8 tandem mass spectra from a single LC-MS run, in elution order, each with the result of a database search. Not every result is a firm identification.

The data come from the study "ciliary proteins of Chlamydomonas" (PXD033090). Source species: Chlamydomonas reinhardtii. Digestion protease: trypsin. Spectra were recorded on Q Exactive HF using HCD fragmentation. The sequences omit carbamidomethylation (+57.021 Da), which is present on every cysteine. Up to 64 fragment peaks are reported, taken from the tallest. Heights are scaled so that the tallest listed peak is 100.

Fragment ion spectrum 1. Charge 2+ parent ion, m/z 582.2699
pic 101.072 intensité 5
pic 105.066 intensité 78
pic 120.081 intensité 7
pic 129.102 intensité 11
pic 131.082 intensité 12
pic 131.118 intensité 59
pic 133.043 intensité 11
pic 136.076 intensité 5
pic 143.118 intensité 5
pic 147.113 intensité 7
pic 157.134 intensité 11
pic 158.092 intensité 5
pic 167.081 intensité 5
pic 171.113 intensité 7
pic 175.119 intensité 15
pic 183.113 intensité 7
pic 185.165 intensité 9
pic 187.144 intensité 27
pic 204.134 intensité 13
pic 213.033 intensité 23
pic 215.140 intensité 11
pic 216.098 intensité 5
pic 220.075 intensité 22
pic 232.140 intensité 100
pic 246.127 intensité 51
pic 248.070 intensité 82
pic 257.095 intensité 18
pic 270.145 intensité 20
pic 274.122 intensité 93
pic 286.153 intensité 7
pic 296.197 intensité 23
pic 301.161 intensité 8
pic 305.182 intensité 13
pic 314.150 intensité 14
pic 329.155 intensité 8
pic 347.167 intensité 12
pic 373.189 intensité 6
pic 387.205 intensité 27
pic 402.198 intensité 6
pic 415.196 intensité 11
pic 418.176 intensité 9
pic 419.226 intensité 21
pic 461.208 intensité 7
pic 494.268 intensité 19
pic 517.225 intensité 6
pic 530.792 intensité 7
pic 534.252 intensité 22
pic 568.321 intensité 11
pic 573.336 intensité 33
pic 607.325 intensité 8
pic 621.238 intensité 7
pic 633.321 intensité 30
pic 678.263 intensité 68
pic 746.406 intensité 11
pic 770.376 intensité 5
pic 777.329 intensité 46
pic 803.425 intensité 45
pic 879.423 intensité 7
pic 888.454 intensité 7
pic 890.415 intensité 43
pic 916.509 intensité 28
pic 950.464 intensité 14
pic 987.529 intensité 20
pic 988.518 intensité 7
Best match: LCLVGCNN(+0.98)GR - very high
Formula: C45H78N16O16S2 | Mass error: +2.5 ppm | Backbone bonds with an ion: 8 of 9
Peak assignments:
y_1	175.119
y_2	232.140
y_3	347.167
y_4	461.208
y_5	621.238
y_6	678.263
y_7	777.329
y_8	890.415
b_2	274.122
b_3	387.205
y_1-NH3	158.092
y_3-H2O	329.155
a_2	246.127
int(CLV)	373.189
imm(C(cam))	133.043

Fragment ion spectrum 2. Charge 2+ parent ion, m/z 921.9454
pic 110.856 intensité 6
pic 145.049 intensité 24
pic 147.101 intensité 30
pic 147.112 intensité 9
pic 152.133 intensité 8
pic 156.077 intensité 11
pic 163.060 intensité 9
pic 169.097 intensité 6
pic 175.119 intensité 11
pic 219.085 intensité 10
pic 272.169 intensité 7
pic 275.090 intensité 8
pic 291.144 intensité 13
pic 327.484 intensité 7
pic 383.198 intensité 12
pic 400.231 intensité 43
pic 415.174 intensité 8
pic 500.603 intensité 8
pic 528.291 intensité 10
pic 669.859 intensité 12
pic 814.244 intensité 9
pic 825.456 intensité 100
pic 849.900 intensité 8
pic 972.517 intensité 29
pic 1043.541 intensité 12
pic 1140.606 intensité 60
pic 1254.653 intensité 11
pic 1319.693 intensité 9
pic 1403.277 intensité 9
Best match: AGN(+0.98)GSSNNPAFPSLQPGAR - moderate; or AGNGSSN(+0.98)NPAFPSLQPGAR - very low
Peak assignments (best match):
y_1	175.119
y_4	400.231
y_5	528.291
y_8	825.456
y_9	972.517
y_11	1140.606
y_12	1254.653
y_4-NH3	383.198
int(PA)	169.097

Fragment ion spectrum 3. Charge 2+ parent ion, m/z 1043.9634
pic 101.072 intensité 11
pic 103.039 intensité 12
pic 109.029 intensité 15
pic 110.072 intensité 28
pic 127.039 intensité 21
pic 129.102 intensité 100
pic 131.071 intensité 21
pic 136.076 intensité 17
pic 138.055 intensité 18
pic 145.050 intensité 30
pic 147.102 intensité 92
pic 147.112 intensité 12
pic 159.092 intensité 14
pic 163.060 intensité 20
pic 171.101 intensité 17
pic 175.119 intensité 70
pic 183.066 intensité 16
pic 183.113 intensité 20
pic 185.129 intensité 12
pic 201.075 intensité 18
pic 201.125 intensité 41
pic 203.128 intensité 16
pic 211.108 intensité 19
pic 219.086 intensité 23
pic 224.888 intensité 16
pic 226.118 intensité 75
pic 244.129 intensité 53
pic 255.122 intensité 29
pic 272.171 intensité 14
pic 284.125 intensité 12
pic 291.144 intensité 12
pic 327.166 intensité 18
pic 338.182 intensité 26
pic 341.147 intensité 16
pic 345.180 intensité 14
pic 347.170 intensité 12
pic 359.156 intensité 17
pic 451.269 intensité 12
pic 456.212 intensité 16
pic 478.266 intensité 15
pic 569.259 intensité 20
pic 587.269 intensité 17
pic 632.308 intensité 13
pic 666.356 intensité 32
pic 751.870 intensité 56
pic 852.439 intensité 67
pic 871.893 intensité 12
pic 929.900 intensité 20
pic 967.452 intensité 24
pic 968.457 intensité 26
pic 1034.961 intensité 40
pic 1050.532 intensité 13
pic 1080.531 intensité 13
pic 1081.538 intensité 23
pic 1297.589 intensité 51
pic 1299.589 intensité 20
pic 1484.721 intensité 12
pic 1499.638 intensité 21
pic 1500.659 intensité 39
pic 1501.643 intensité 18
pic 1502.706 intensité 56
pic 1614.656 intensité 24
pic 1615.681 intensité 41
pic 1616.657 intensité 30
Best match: EVDKDSDGCLDWSQLYR at M+1 - very high
Formula: C88H132N24O33S | Backbone bonds with an ion: 11 of 16
Peak assignments:
y_1	175.119
y_2	338.182
y_3	451.269
y_5	666.356
y_6	852.439
y_7	967.452
y_8	1080.531
y_10	1297.589
y_12	1499.638
y_13	1614.656
y_14++	871.893
b_5	587.269
b_2-H2O	211.108
b_5-H2O	569.259
a_2	201.125
precursor-NH3++	1034.961
int(DKD)	359.156
imm(Q)	101.072
imm(Y)	136.076
imm(W)	159.092
y_7 isotope	968.457
y_8 isotope	1081.538

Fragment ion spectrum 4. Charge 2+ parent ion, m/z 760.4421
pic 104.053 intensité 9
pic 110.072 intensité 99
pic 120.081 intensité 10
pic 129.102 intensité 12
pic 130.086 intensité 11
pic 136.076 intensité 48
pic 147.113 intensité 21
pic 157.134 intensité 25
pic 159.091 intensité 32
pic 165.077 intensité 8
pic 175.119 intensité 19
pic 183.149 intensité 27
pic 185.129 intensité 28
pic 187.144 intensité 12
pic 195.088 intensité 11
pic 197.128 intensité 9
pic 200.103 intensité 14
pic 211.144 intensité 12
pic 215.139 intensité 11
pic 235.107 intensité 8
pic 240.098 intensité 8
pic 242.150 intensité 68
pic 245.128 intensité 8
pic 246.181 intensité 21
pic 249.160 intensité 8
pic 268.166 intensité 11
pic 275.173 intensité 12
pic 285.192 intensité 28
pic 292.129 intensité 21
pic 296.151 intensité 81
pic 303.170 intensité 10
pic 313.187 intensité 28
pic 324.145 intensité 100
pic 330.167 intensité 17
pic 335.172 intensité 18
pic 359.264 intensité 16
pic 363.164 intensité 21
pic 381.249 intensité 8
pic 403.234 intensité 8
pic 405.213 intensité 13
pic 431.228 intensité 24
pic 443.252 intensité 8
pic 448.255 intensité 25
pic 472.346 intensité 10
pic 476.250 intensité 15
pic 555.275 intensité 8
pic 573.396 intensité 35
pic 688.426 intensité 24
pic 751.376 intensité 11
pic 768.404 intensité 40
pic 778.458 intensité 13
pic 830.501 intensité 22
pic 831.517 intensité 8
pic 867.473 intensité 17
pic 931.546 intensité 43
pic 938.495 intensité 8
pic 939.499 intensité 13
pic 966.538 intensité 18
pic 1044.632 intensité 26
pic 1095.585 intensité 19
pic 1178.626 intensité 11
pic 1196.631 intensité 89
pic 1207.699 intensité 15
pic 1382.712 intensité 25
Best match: LAGAYLTAAN(+0.98)TIIVK - very high
Formula: C70H118N16O21 | Mass error: +2.6 ppm | Backbone bonds with an ion: 12 of 14
Peak assignments:
y_1	147.113
y_2	246.181
y_3	359.264
y_4	472.346
y_5	573.396
y_6	688.426
y_8	830.501
y_9	931.546
y_10	1044.632
y_11	1207.699
b_2	185.129
b_3	242.150
b_4	313.187
b_5	476.250
y_1-H2O	129.102
y_1-NH3	130.086
a_2	157.134
a_4	285.192
a_5	448.255
int(AGA)	200.103
int(GAY)	292.129
int(N(+0.98)TI)	330.167
int(AGAY)	363.164
int(GAYL)	405.213
int(N(+0.98)TII)	443.252
imm(Y)	136.076

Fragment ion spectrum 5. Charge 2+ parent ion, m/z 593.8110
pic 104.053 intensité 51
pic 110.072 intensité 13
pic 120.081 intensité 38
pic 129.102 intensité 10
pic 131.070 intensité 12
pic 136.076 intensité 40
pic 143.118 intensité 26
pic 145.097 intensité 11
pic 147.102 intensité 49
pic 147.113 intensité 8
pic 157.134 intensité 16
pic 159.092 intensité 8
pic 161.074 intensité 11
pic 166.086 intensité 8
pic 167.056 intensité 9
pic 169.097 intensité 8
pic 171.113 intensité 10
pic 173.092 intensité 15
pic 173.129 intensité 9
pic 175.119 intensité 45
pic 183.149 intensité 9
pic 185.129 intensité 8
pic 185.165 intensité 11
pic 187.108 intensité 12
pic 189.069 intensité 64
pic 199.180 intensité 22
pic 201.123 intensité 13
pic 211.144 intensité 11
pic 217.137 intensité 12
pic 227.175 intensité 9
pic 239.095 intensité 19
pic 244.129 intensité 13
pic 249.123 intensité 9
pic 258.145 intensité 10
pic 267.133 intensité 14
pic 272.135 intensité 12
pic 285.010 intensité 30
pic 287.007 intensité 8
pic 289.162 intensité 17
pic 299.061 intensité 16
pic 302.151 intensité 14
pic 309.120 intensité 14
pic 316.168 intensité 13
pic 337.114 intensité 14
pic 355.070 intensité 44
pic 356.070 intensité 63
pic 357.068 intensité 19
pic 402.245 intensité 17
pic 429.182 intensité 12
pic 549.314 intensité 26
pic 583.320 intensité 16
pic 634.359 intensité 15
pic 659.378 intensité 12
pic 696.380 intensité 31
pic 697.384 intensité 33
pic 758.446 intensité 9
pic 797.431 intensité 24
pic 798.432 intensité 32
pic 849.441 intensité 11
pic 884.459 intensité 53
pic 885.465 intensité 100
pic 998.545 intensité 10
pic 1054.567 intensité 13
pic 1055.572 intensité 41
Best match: MGISTFFINR at M+1 - very high
Formula: C54H84N14O14S | Backbone bonds with an ion: 9 of 9
Peak assignments:
y_1	175.119
y_2	289.162
y_3	402.245
y_4	549.314
y_5	696.380
y_6	797.431
y_7	884.459
y_9	1054.567
b_2	189.069
b_3	302.151
y_2-NH3	272.135
a_2	161.074
int(GIS)	258.145
imm(M)	104.053
imm(F)	120.081
y_5 isotope	697.384
y_6 isotope	798.432
y_7 isotope	885.465
y_9 isotope	1055.572

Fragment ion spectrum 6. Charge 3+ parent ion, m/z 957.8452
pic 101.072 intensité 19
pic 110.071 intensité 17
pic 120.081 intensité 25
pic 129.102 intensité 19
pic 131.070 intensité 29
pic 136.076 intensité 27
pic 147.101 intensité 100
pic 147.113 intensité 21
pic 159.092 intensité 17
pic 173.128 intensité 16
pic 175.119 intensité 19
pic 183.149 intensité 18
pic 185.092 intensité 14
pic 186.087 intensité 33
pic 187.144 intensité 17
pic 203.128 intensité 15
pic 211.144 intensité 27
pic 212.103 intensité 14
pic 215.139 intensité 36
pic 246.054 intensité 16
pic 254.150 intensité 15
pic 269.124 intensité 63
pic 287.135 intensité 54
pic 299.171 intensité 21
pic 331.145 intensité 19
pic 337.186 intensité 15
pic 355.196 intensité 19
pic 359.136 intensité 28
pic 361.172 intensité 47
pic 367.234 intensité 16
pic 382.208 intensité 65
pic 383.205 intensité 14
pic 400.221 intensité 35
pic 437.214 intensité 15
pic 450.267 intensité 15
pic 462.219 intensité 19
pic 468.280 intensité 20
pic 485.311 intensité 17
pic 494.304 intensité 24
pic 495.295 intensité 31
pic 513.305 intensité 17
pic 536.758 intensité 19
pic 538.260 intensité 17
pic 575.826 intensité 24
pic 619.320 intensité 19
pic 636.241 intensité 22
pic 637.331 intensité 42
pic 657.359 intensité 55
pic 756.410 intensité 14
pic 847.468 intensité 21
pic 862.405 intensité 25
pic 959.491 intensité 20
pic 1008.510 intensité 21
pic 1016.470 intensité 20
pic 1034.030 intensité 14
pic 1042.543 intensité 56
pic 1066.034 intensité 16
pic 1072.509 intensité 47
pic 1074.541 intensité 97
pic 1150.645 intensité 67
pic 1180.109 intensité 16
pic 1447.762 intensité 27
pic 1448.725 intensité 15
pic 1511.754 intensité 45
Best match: GQTLLPLPPQNTVPTLQPEQSM(+15.99)HSLK at M+1 - high
Formula: C126H208N34O40S | Backbone bonds with an ion: 8 of 25
Peak assignments:
y_1	147.113
y_9	1072.509
y_9++	536.758
y_13	1511.754
y_19++	1074.541
b_2	186.087
b_3	287.135
b_4	400.221
b_5	513.305
y_1-H2O	129.102
y_9-CH4SO	1008.510
y_13-CH4SO	1447.762
y_19-CH4SO++	1042.543
y_19-NH3++	1066.034
b_3-H2O	269.124
b_4-H2O	382.208
b_5-H2O	495.295
a_5	485.311
int(PPQN)	437.214
int(PPQNT)	538.260
int(PPQNTV)	637.331
imm(Q)	101.072
imm(H)	110.071

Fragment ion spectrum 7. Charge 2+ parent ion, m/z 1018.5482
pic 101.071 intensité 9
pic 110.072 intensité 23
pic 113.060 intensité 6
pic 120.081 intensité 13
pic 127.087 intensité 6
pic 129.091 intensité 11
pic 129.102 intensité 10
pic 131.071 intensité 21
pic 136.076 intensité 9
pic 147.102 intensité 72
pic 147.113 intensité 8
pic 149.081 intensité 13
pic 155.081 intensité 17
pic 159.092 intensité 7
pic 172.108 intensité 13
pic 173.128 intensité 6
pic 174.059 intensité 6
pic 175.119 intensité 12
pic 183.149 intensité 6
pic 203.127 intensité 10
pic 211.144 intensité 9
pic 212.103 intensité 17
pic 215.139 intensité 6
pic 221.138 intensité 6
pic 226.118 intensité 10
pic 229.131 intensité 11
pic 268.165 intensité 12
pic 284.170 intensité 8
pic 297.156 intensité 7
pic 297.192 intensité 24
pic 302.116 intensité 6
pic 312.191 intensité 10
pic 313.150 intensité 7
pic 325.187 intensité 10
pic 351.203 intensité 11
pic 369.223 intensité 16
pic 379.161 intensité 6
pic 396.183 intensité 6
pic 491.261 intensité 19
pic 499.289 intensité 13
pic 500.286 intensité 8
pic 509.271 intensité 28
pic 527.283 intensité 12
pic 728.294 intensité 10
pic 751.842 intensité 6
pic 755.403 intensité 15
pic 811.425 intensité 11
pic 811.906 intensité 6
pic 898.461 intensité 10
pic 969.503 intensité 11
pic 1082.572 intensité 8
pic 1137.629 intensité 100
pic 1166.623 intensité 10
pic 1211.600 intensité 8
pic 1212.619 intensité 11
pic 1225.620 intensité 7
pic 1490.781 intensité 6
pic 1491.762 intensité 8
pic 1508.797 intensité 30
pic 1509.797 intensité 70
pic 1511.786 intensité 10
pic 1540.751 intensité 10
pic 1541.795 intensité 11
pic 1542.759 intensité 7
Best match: TTGPGLPTVELASGLDELHK at M+1 - high
Formula: C89H147N23O31 | Backbone bonds with an ion: 8 of 19
Peak assignments:
y_1	147.113
y_2	284.170
y_7	811.425
y_8	898.461
y_9	969.503
y_10	1082.572
y_14	1508.797
b_6	527.283
b_12	1137.629
b_16	1509.797
y_1-H2O	129.102
y_14-H2O	1490.781
b_5-H2O	396.183
b_6-H2O	509.271
b_16-H2O	1491.762
a_6	499.289
int(GPG)	212.103
int(PGL)	268.165
int(LPT)	312.191
int(TGPG)	313.150
int(GPGL)	325.187
imm(H)	110.072

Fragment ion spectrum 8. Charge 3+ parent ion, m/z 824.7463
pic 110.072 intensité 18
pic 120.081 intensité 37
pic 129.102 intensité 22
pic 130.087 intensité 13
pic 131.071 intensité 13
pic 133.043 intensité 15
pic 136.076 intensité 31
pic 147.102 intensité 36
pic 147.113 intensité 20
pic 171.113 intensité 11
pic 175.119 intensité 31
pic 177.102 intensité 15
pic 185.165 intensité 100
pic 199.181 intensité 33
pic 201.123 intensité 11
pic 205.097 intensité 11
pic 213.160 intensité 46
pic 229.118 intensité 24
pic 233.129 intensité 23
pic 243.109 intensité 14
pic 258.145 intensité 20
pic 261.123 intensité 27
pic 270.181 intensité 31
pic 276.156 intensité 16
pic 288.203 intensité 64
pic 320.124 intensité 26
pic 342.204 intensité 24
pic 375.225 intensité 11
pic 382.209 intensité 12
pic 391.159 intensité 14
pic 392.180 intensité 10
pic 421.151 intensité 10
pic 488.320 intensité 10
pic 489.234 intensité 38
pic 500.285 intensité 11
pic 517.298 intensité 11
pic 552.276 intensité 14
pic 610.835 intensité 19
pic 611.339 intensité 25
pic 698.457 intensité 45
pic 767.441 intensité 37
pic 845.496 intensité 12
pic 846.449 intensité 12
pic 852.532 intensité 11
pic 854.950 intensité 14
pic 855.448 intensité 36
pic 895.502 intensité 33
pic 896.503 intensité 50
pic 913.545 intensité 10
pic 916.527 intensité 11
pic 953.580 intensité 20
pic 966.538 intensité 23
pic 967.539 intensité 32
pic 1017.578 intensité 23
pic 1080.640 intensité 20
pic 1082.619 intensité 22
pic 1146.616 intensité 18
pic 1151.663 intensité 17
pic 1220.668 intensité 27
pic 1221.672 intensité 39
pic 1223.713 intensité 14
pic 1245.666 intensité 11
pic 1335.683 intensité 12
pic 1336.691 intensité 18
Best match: VLGFDACPYLDPADHAVLAAVEK at M+1 - high
Formula: C112H171N27O34S | Backbone bonds with an ion: 9 of 22
Peak assignments:
y_1	147.113
y_2	276.156
y_3	375.225
y_5	517.298
y_12	1220.668
y_12++	610.835
y_13	1335.683
y_16++	854.950
b_2	213.160
b_3	270.181
y_1-H2O	129.102
y_1-NH3	130.087
y_2-H2O	258.145
a_2	185.165
int(GFD)	320.124
int(GFDA)	391.159
int(YLD)	392.180
int(PYLD)	489.234
imm(H)	110.072
imm(F)	120.081
imm(C(cam))	133.043
imm(Y)	136.076
y_12++ isotope	611.339
y_16++ isotope	855.448
y_12 isotope	1221.672
y_13 isotope	1336.691